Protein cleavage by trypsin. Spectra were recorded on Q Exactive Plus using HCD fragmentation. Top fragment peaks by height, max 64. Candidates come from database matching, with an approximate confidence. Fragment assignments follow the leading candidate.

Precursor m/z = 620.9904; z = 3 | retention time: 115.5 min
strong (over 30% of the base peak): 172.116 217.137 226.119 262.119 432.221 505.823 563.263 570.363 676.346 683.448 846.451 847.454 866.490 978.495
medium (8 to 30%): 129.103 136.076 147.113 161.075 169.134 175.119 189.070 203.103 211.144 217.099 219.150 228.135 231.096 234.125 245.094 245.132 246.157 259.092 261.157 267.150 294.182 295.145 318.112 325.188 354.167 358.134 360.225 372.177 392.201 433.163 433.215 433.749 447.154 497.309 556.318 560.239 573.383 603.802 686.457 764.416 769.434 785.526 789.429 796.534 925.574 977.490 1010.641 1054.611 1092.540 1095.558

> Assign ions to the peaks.
129.103 (y1-H2O) | 147.113 (y1) | 217.137 (a2) | 245.132 (b2) | 294.182 (y2) | 392.201 (b3) | 433.749 (y7++) | 603.802 (y10-NH3++) | 769.434 (y6) | 866.490 (y7) | 1095.558 (y9)

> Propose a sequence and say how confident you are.
- MLFFVQNDPPHQLFK 99%